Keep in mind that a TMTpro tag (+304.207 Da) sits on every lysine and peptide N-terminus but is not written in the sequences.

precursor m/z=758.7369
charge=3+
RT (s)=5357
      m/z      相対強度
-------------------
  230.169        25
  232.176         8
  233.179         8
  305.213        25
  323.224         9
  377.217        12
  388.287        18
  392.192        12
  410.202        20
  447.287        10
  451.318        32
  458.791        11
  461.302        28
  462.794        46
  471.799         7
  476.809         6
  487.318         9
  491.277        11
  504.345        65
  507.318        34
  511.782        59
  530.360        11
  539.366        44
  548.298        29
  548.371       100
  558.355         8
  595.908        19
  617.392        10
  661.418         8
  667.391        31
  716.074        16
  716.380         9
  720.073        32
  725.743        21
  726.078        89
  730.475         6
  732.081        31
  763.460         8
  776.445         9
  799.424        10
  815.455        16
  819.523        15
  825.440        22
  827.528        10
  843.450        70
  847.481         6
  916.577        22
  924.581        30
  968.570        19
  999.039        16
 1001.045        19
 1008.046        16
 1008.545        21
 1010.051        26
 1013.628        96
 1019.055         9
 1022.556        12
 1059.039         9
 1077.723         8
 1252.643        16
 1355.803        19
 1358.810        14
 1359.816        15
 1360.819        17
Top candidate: GEGPPTPPSQPPLS(ph)PK - 98%
PTMs: phosphorylation on S14; Theoretical neutral mass: 2273.1954 Da; Matched intensity: 44%; Cleavages seen: 6 of 15; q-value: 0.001; Measured neutral mass: 2273.189 Da; Order not fixed by the main ion series: G1-E2, P4-T6, P7-Q10, P11-S14
Interpreted peaks:
tag ion	305.213
int. PPSQ	410.202
y1+	451.318
y6-H3PO4++	462.794
b2+	491.277
y6++	511.782
y2-H2O+	530.360
b3+	548.298
y2+	548.371
y3-H3PO4+	617.392
y10-H3PO4++	667.391
y10++	716.380
precursor-H3PO4+++	726.078
y4-H3PO4+	730.475
a6+	815.455
b6-H2O+	825.440
y5-H3PO4+	827.528
b6+	843.450
y6-H3PO4+	924.581
y6+	1022.556
b10+	1252.643

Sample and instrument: Recorded for this sample: fraction: 1. Digestion of the proteins employed trypsin. The fragments were produced by HCD.